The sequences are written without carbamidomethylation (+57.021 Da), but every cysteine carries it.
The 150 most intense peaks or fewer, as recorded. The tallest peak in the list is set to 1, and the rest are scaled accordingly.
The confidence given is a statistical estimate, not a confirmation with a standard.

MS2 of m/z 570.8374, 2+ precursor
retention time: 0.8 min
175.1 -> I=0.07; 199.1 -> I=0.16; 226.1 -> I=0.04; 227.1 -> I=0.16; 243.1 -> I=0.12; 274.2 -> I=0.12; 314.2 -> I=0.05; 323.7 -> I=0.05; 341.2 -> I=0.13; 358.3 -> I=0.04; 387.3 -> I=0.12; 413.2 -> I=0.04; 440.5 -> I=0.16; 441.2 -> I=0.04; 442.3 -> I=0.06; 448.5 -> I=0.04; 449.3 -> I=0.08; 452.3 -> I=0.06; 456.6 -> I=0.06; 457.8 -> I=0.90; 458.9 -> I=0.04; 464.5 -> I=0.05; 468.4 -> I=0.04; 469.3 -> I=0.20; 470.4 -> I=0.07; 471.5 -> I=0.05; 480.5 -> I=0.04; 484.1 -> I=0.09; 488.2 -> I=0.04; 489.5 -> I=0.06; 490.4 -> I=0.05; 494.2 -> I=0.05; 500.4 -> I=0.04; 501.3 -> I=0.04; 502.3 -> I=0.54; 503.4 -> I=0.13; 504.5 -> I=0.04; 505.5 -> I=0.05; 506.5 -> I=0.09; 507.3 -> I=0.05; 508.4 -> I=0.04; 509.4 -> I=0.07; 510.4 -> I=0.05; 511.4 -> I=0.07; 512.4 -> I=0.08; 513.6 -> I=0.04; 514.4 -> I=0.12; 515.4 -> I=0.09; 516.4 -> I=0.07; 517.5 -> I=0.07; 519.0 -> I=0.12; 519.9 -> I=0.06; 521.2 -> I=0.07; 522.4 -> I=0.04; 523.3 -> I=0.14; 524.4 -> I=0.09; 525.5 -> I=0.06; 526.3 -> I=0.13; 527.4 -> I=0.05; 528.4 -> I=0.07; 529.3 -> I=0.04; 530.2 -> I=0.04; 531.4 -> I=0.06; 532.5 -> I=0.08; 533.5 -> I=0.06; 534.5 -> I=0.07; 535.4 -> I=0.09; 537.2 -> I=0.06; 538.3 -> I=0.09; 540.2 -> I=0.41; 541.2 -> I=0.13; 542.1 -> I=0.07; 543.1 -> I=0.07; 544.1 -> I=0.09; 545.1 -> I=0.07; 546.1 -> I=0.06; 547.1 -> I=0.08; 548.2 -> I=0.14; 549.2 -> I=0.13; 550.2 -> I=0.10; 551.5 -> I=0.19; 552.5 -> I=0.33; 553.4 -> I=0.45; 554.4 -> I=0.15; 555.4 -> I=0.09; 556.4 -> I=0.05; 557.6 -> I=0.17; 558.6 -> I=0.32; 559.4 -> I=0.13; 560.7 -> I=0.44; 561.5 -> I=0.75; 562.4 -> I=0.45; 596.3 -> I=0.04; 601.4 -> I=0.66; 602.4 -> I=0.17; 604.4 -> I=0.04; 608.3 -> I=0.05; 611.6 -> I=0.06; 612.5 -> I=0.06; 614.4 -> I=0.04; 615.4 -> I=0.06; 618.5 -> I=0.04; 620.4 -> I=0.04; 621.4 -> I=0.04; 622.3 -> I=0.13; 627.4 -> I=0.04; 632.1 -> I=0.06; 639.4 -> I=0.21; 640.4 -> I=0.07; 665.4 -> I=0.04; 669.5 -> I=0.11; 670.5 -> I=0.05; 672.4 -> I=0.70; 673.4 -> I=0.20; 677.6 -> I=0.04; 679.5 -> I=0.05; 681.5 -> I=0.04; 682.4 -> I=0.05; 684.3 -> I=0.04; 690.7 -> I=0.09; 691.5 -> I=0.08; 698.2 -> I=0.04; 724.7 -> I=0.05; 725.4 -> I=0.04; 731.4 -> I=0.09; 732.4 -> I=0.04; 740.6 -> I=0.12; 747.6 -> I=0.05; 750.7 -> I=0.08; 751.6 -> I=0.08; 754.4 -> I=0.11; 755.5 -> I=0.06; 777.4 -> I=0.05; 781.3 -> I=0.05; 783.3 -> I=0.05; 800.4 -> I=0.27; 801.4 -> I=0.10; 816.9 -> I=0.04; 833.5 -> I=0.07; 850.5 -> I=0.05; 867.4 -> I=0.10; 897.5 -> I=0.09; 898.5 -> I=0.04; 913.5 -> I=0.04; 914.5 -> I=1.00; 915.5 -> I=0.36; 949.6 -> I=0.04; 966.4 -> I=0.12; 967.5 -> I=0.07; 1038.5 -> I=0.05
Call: LINQAVDIVR
Posterior probability: 99%
Mods: none
Molecular formula: C50H89N15O15
Theoretical neutral mass: 1139.6663 Da
Error: -5.3 ppm
Intensity explained: 48%
Bonds covered: 9 of 9
Order not fixed by the main ion series: none
Labelled peaks: 175.1 (y1); 199.1 (a2); 227.1 (b2); 274.2 (y2); 341.2 (b3); 387.3 (y3); 452.3 (b4-NH3); 457.8 (y8++); 469.3 (b4); 470.4 (b4 13C); 502.3 (y4); 503.4 (y4 13C); 514.4 (y9++); 523.3 (b5-NH3); 540.2 (b5); 541.2 (b5 13C); 561.5 (parent-H2O++); 601.4 (y5); 602.4 (y5 13C); 621.4 (b6-H2O); 622.3 (b6-NH3); 639.4 (b6); 640.4 (b6 13C); 672.4 (y6); 673.4 (y6 13C); 754.4 (b7); 755.5 (b7 13C); 800.4 (y7); 801.4 (y7 13C); 867.4 (b8); 914.5 (y8); 915.5 (y8 13C); 949.6 (b9-NH3); 966.4 (b9); 967.5 (b9 13C)

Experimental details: Protease for the digest: trypsin. The experiment used LTQ Orbitrap Velos as its mass spectrometer. The fragment scans are low resolution (about ±0.5 m/z).